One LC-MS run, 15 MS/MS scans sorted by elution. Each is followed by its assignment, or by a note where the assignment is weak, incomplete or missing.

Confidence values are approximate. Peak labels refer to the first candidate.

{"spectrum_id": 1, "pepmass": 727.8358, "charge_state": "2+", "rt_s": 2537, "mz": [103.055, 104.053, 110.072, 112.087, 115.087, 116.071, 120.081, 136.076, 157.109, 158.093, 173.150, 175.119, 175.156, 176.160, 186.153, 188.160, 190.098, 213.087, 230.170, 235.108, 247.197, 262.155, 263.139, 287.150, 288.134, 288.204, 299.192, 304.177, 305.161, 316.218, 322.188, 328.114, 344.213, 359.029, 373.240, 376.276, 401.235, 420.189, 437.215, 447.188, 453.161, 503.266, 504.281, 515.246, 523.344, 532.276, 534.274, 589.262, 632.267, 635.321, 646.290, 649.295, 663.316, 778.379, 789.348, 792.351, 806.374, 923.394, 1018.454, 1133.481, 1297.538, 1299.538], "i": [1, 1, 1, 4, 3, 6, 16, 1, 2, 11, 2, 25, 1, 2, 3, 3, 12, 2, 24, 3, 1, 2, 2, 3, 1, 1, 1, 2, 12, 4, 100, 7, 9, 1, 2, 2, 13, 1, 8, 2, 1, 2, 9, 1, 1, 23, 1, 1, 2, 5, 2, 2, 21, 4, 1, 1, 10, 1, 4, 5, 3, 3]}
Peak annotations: none
Assignment: no reliable match

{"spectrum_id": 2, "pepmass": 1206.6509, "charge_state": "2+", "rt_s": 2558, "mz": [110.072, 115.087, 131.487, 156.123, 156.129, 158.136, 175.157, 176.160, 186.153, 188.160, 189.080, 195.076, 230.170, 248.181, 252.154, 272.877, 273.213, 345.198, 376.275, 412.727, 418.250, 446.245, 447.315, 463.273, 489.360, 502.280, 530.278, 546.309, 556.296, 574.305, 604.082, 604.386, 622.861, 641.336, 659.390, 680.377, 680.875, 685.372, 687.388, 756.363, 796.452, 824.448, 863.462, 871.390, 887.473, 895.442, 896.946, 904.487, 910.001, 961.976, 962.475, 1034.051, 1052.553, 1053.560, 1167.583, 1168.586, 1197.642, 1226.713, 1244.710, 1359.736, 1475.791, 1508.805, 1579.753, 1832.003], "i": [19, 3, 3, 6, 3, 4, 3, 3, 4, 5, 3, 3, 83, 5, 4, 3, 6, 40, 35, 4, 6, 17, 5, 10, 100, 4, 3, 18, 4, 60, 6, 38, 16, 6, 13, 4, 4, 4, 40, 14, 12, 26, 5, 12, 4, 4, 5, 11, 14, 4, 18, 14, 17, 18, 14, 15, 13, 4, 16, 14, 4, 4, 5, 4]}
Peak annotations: 110.072 (immonium H); 230.170 (tag ion); 345.198 (b1); 376.275 (y1); 418.250 (a2); 446.245 (b2); 489.360 (y2); 546.309 (a3); 556.296 (b3-H2O); 574.305 (b3); 604.386 (y3); 622.861 (y9^2+); 659.390 (a4); 680.377 (y10^2+); 680.875 (y10^2+ iso1); 687.388 (b4); 796.452 (a5); 824.448 (b5); 887.473 (y6-NH3); 895.442 (b14-H2O^2+); 904.487 (y6); 961.976 (b15^2+); 962.475 (b15^2+ iso1); 1034.051 (y16^2+); 1052.553 (b7); 1053.560 (b7 iso1); 1167.583 (b8); 1168.586 (b8 iso1); 1197.642 (precursor-NH3^2+); 1226.713 (y9-H2O); 1244.710 (y9); 1359.736 (y10)
Assignment: (+229.16)-DTQLHLDDALRGQDDLK(+229.16) as its M+1 isotope (firm, 99%)

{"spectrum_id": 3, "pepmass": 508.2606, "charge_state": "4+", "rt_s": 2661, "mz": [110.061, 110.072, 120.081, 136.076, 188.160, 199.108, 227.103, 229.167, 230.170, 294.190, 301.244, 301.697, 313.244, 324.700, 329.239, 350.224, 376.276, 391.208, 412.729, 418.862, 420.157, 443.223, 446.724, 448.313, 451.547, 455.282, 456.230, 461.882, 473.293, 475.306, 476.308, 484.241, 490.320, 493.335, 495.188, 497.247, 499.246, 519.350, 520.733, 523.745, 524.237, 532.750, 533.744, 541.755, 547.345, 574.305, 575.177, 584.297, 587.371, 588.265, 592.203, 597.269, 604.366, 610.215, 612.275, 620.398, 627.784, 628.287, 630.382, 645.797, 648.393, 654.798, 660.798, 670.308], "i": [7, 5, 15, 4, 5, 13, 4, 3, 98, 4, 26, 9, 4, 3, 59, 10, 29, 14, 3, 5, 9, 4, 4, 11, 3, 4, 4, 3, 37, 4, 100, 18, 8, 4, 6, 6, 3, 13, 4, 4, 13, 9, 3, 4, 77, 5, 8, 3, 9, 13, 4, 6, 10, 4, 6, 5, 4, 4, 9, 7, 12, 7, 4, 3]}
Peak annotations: 120.081 (immonium F); 199.108 (internal-TP); 227.103 (internal-PE); 230.170 (tag ion); 294.190 (y3^2+); 301.244 (a1); 329.239 (b1); 376.276 (y1); 448.313 (a2); 473.293 (y2-NH3); 476.308 (b2); 490.320 (y2); 519.350 (a3); 547.345 (b3); 587.371 (y3); 620.398 (a4); 630.382 (b4-H2O); 648.393 (b4)
Assignment: (+229.16)-VFATPEDTEVSPNK(+229.16) with a calcium ion in place of two protons (+37.947 Da); the site is not settled (good, 90%)

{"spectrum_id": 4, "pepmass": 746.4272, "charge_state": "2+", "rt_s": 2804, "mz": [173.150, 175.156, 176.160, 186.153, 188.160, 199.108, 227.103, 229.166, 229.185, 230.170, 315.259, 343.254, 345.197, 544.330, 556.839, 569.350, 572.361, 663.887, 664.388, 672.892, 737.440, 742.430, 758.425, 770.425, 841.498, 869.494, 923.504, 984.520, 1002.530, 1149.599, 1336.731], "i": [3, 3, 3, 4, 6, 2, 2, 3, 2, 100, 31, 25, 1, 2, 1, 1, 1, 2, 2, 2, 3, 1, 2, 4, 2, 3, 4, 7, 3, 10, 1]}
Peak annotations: 230.170 (tag ion); 315.259 (a1); 343.254 (b1); 544.330 (internal-GEK(+229.16)); 556.839 (b6^2+); 569.350 (b3); 572.361 (internal-K(+229.16)VD); 663.887 (b8^2+); 664.388 (b8^2+ iso1); 737.440 (y4); 770.425 (internal-PEGEK(+229.16)); 869.494 (internal-PEGEK(+229.16)V); 923.504 (y6); 1149.599 (y8)
Assignment: (+229.16)-IPEGEK(+229.16)VDF (firm, 99%)

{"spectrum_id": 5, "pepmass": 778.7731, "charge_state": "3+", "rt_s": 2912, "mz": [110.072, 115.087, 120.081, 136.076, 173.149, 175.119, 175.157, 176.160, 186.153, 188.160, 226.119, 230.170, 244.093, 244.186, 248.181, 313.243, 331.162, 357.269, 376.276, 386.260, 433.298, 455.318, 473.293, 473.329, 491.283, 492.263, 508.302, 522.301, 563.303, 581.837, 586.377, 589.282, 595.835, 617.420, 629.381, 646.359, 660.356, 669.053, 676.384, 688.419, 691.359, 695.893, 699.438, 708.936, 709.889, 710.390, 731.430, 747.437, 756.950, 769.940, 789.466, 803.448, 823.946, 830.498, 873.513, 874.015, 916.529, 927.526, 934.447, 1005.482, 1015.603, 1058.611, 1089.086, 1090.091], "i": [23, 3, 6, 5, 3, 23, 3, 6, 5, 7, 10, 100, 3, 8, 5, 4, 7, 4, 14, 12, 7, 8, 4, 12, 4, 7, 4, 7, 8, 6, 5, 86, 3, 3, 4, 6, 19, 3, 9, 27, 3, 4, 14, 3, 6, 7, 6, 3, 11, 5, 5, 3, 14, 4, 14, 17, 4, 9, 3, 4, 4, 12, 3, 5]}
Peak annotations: 120.081 (immonium F); 230.170 (tag ion); 331.162 (y3); 492.263 (b2); 508.302 (y7^2+); 522.301 (b5^2+); 586.377 (internal-IDK(+229.16)); 589.282 (b3); 595.835 (b6^2+); 646.359 (y9^2+); 660.356 (b7^2+); 688.419 (y4); 709.889 (b8^2+); 710.390 (b8^2+ iso1); 731.430 (internal-PK(+229.16)FE); 803.448 (y5); 823.946 (b10^2+); 830.498 (internal-PK(+229.16)FEV); 873.513 (y11^2+); 874.015 (y11^2+ iso1); 916.529 (y6); 1015.603 (y7)
Assignment: (+229.16)-FDD(-18.01)PK(+229.16)FEVIDK(+229.16)PQS (good, 85%)

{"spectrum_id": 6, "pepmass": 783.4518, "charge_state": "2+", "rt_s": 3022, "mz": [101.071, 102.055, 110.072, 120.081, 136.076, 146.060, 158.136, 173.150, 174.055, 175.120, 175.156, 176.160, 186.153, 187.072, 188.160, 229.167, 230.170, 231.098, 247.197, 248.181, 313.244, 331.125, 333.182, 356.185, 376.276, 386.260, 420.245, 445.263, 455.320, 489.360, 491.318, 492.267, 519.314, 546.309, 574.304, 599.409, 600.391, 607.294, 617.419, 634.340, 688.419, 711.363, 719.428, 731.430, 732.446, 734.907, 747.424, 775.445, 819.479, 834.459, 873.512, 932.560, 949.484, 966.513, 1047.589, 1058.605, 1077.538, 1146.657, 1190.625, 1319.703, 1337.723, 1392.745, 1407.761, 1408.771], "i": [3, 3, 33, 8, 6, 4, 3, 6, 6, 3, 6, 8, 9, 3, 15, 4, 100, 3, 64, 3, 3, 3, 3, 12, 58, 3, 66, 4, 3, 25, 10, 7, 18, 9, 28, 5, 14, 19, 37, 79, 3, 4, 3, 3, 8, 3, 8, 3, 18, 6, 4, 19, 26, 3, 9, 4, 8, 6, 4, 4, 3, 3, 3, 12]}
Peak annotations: 101.071 (immonium Q); 230.170 (tag ion); 331.125 (internal-SDQ); 376.276 (y1); 420.245 (b1); 489.360 (y2); 491.318 (a2); 519.314 (b2); 599.409 (y3-H2O); 600.391 (y3-NH3); 617.419 (y3); 634.340 (b3); 719.428 (a4); 732.446 (y4); 747.424 (b4); 819.479 (y5); 834.459 (b5); 932.560 (y6); 949.484 (b6); 1047.589 (y7); 1077.538 (b7); 1146.657 (y8); 1190.625 (b8)
Assignment: (+229.16)-W(+3.99)VDISDQLK(+229.16) (good, 90%)

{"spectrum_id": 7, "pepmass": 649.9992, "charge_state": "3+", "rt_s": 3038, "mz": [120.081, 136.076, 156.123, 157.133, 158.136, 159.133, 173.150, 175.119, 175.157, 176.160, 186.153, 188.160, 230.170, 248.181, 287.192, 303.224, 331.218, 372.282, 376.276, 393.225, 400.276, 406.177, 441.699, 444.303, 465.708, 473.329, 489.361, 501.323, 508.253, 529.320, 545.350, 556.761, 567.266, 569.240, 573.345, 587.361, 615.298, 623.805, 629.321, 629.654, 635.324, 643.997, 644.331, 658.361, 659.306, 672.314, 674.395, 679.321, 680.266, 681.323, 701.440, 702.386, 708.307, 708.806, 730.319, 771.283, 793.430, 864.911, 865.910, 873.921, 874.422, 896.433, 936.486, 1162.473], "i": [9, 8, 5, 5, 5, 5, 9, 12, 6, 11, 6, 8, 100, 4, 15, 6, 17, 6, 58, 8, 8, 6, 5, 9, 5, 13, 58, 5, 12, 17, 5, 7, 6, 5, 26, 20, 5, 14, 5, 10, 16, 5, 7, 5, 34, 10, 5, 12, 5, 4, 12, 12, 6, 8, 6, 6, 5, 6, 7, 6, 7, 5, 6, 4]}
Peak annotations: 136.076 (immonium Y); 230.170 (tag ion); 303.224 (a1); 331.218 (b1); 376.276 (y1); 441.699 (y5-NH3^2+); 444.303 (b2); 489.361 (y2); 545.350 (a3); 573.345 (b3); 623.805 (y8^2+); 643.997 (precursor-H2O^3+); 644.331 (precursor-H2O^3+ iso1); 674.395 (a4); 679.321 (y9-H2O^2+); 702.386 (b4); 936.486 (b6)
Assignment: (+229.16)-TIEEYAIC(+57.02)PDLK(+229.16) plus a calcium ion in place of two protons (+37.947 Da), site not determined (good, 90%)

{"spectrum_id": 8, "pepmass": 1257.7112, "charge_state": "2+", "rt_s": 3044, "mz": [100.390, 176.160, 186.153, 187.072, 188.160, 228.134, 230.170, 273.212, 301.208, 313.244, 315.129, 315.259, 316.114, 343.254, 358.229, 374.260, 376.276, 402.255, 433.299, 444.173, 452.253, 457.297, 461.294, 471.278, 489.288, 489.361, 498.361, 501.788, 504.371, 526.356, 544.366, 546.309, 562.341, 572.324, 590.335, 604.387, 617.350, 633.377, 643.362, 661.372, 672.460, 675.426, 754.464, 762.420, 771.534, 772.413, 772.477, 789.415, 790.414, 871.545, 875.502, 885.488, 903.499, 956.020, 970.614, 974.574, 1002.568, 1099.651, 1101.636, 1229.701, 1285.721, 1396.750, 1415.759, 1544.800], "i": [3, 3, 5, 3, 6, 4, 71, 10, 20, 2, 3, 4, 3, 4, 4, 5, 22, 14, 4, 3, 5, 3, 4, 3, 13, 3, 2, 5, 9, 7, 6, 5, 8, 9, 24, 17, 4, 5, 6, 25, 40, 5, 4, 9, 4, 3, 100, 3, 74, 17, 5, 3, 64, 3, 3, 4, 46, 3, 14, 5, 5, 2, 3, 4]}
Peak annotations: 187.072 (internal-GE); 228.134 (internal-VQ); 230.170 (tag ion); 273.212 (a1); 301.208 (b1); 315.129 (internal-QGE); 316.114 (internal-GEE); 374.260 (a2); 376.276 (y1); 402.255 (b2); 444.173 (internal-QGEE); 461.294 (a3); 471.278 (b3-H2O); 489.288 (b3); 562.341 (a4); 572.324 (b4-H2O); 590.335 (b4); 604.387 (y2); 633.377 (a5); 643.362 (y9^2+); 661.372 (b5); 675.426 (y3); 754.464 (y4-H2O); 762.420 (a6); 772.477 (y4); 790.414 (b6); 871.545 (y5); 875.502 (a7); 885.488 (b7-H2O); 903.499 (b7); 970.614 (y6); 974.574 (a8); 1002.568 (b8); 1099.651 (y7); 1101.636 (b9); 1229.701 (b10); 1285.721 (y9); 1396.750 (y10-NH3); 1415.759 (b12); 1544.800 (b13)
Assignment: (+229.16)-ATSTAELVVQGEEVVPAK(+100.02)K(+229.16) (good, 90%)

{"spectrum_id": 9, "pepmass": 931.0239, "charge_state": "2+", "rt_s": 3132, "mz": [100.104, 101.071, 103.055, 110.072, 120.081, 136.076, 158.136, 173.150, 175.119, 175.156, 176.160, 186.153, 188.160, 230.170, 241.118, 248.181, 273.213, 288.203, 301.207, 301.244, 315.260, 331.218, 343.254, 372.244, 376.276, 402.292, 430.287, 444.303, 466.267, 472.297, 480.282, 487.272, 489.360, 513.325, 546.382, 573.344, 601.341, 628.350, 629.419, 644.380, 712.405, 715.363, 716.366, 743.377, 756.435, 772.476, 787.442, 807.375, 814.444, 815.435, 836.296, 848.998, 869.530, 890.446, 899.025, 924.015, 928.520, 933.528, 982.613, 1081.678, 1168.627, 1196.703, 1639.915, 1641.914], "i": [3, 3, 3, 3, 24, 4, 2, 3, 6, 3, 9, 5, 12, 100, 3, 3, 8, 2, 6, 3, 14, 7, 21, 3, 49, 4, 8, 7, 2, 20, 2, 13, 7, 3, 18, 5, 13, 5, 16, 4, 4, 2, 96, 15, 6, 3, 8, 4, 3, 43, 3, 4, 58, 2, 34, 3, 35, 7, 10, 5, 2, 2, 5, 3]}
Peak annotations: 230.170 (tag ion); 241.118 (internal-PE(+14.02)); 315.260 (a1); 343.254 (b1); 376.276 (y1); 444.303 (a2); 472.297 (b2); 489.360 (y2); 546.382 (y3); 573.344 (y8^2+); 601.341 (b3); 629.419 (y4-CH4SO); 716.366 (b4); 772.476 (y5-CH4SO); 787.442 (a5); 815.435 (b5); 869.530 (y6-CH4SO); 899.025 (precursor-CH4SO^2+); 928.520 (b6); 933.528 (y6); 982.613 (y7-CH4SO); 1081.678 (y8-CH4SO); 1168.627 (b8); 1196.703 (y9-CH4SO)
Assignment: (+229.16)-LEEDVLPE(+14.02)M(+15.99)GIK(+229.16) (good, 90%)

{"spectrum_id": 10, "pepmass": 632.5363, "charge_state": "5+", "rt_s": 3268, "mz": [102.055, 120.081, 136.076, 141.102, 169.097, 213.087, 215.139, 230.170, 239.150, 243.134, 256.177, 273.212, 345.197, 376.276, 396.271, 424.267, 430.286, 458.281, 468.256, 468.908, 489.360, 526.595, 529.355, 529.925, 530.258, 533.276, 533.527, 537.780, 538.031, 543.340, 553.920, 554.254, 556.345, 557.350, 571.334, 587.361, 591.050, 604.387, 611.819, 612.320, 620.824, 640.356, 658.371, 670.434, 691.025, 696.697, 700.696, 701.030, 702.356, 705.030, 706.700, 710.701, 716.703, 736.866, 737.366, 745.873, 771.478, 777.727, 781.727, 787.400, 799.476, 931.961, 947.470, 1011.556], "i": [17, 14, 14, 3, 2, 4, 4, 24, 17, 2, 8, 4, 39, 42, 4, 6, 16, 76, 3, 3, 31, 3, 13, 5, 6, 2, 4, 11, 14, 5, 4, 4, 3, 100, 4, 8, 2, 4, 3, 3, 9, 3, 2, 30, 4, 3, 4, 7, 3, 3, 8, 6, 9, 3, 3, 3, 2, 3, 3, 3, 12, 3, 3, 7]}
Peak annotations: 102.055 (immonium E); 120.081 (immonium F); 136.076 (immonium Y); 141.102 (internal-PA-CO); 169.097 (internal-PA); 213.087 (internal-PD); 215.139 (internal-IE-CO); 230.170 (tag ion); 243.134 (internal-IE); 256.177 (internal-VR); 345.197 (b1); 376.276 (y1); 424.267 (internal-VRPA); 430.286 (a2); 458.281 (b2); 468.256 (internal-PDVR); 489.360 (y2); 529.355 (a3); 557.350 (b3); 611.819 (y9-H2O^2+); 612.320 (y9-H2O^2+ iso1); 620.824 (y9^2+); 670.434 (b4); 702.356 (y10^2+); 716.703 (y17^3+); 736.866 (y11-H2O^2+); 737.366 (y11-H2O^2+ iso1); 745.873 (y11^2+); 771.478 (a5); 787.400 (y19^3+); 799.476 (b5); 1011.556 (b7)
Assignment: (+229.16)-DLVIEPDVRPAFSSYSVQVGQDLK(+229.16) + a calcium ion in place of two protons (+37.947 Da) (site open) (tentative, 40%)

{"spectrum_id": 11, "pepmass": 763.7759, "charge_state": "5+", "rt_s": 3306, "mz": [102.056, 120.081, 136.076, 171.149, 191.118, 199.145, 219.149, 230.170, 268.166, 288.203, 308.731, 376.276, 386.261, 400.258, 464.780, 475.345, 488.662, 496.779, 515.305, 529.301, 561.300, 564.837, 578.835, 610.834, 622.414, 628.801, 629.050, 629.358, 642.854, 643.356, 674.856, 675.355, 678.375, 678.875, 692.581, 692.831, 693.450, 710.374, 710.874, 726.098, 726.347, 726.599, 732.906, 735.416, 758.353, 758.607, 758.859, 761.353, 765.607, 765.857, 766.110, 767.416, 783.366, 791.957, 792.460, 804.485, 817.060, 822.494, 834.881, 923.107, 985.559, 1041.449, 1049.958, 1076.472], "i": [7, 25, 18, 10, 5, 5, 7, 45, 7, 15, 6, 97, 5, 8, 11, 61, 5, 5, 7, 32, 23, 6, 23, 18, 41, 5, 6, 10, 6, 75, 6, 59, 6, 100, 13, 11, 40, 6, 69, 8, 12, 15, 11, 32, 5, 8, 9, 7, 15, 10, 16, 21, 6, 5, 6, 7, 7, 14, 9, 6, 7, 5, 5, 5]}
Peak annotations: 102.056 (immonium E); 120.081 (immonium F); 136.076 (immonium Y); 230.170 (tag ion); 376.276 (y1); 475.345 (y2); 496.779 (b4^2+); 561.300 (b5^2+); 610.834 (b6^2+); 622.414 (y3); 675.355 (b7^2+); 693.450 (y4); 710.874 (b8^2+); 767.416 (b9^2+); 804.485 (y5-H2O); 822.494 (y5); 985.559 (y6); 1076.472 (y17-NH3^2+)
Assignment: (+229.16)-M(+15.99)K(+229.16)EEEVEALLAGQEDSNGC(+57.02)INYEAFVK(+229.16) with a calcium ion in place of two protons (+37.947 Da); the site is not settled (tentative, 40%)

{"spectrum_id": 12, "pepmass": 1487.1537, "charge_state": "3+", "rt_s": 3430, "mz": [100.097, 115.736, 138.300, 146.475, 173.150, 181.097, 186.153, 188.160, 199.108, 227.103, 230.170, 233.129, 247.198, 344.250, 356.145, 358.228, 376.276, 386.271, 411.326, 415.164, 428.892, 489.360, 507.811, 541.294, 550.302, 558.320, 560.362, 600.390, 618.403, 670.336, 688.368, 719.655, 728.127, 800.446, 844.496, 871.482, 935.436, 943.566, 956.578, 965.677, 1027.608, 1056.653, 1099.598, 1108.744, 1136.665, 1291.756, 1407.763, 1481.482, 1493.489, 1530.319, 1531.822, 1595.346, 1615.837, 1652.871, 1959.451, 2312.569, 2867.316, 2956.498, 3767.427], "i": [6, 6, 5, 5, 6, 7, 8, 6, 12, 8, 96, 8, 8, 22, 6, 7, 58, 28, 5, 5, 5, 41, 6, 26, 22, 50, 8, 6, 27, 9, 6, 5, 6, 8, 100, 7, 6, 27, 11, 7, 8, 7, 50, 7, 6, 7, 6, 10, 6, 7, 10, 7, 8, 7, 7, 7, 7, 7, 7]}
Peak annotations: 181.097 (internal-PT-H2O); 199.108 (internal-PT); 227.103 (internal-PE); 230.170 (tag ion); 356.145 (internal-PEE); 376.276 (y1); 386.271 (b1); 489.360 (y2); 541.294 (b3-NH3); 550.302 (b8^2+); 558.320 (b3); 600.390 (y3-H2O); 618.403 (y3); 670.336 (b4-NH3); 800.446 (b5); 844.496 (y5); 871.482 (b6); 943.566 (y6); 1056.653 (y7); 1099.598 (b8); 1291.756 (y18^2+); 1530.319 (b24^2+); 1615.837 (b14)
Assignment: (+229.16)-RGDEIALDATISGSPYPTITWIK(+229.16)DENVIVPEEIK(+229.16) as its M+2 isotope (good, 85%); else (+229.16)-RGDEIALDATISGSPYPTITWIK(+229.16)DEN(+0.98)VIVPEEIK(+229.16) as its M+1 isotope (speculative, 5%)

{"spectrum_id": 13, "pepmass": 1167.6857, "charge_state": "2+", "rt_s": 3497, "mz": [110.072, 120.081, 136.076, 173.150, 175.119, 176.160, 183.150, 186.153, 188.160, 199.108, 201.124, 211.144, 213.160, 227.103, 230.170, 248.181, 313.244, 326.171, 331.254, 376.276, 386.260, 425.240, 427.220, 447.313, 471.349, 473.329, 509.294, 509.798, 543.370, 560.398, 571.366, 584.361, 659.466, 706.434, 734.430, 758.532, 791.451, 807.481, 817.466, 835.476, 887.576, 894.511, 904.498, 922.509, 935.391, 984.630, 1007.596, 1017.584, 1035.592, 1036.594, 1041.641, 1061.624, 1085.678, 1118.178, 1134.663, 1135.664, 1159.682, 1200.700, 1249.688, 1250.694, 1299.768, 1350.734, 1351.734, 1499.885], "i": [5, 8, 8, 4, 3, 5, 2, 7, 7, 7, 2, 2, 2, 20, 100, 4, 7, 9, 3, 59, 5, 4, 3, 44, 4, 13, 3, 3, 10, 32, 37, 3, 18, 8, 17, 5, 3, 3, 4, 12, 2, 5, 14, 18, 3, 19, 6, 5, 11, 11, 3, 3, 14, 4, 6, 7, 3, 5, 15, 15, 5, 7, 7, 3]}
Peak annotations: 136.076 (immonium Y); 199.108 (internal-TP); 201.124 (internal-SI); 213.160 (internal-IV); 227.103 (internal-PE); 230.170 (tag ion); 326.171 (internal-PEV); 376.276 (y1); 425.240 (internal-PEVV); 427.220 (internal-TPEV); 447.313 (y2); 543.370 (a2); 560.398 (y3); 571.366 (b2); 659.466 (y4); 706.434 (a3); 734.430 (b3); 758.532 (y5); 807.481 (a4); 817.466 (b4-H2O); 835.476 (b4); 887.576 (y6); 894.511 (a5); 904.498 (b5-H2O); 922.509 (b5); 984.630 (y7); 1007.596 (a6); 1017.584 (b6-H2O); 1035.592 (b6); 1036.594 (b6 iso1); 1085.678 (y8); 1134.663 (b7); 1135.664 (b7 iso1); 1200.700 (y9); 1249.688 (b8); 1250.694 (b8 iso1); 1299.768 (y10); 1350.734 (b9); 1351.734 (b9 iso1); 1499.885 (y12)
Assignment: (+229.16)-LK(+100.02)YTSIVDTPEVVLAK(+229.16) (good, 90%)

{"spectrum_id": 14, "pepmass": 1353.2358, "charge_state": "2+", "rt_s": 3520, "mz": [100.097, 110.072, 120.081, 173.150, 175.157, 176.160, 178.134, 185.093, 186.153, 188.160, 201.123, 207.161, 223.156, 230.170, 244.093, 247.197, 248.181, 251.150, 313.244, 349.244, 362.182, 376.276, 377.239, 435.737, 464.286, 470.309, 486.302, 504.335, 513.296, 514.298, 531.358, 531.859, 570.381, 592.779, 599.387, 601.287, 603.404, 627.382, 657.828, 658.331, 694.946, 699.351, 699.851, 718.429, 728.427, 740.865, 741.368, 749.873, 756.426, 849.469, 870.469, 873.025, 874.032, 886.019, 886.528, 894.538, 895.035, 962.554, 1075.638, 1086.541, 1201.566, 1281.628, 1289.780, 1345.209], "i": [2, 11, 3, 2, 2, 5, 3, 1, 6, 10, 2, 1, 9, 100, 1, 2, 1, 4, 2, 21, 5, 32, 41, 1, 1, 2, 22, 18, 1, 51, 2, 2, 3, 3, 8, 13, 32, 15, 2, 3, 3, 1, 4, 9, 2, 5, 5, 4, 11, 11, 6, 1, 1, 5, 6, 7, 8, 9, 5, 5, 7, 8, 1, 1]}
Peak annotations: 110.072 (immonium H); 120.081 (immonium F); 223.156 (internal-HI-CO); 230.170 (tag ion); 244.093 (internal-EN); 251.150 (internal-HI); 349.244 (a1); 376.276 (y1); 377.239 (b1); 486.302 (a2); 504.335 (y2); 514.298 (b2); 599.387 (a3); 603.404 (y3); 627.382 (b3); 657.828 (b9^2+); 658.331 (b9^2+ iso1); 699.351 (b10-H2O^2+); 699.851 (b10-H2O^2+ iso1); 718.429 (y4); 728.427 (a4); 749.873 (b11-H2O^2+); 756.426 (b4); 849.469 (y5); 870.469 (b5); 962.554 (y6); 1075.638 (y7); 1086.541 (b7); 1201.566 (b8); 1289.780 (y9)
Assignment: (+229.16)-FHIENTDDLTTLIIMDVQK(+229.16) as its M+1 isotope (firm, 99%)

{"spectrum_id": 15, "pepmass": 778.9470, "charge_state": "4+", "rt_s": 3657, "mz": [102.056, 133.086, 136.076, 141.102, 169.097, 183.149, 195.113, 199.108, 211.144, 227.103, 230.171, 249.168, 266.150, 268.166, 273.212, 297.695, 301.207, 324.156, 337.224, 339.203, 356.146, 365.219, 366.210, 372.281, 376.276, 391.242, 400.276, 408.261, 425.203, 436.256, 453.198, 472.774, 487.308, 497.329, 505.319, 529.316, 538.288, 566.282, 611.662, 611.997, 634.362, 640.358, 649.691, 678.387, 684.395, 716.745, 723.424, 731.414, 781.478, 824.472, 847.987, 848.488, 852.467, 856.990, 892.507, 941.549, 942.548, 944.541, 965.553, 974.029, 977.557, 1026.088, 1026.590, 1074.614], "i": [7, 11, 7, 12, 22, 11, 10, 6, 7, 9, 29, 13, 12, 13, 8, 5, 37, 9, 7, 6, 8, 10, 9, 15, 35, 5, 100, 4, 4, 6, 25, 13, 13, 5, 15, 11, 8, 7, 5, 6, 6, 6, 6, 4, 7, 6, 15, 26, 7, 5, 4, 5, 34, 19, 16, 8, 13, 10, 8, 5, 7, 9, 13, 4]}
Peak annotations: none
Assignment: no peptide assigned

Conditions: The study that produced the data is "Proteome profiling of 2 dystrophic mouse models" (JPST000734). The biological material was derived from Mus musculus. Sample conditions: strain: C57BL/6 background; material: tibialis anterior muscle; health: mixed: healthy and Duchenne muscular dystrophy models; multiplexed genotypes: wild type, mdx, mdx52 (3 mice each); fraction: IEF fraction 27. Enzyme: trypsin. Fragment spectra were generated by HCD and measured on Q Exactive.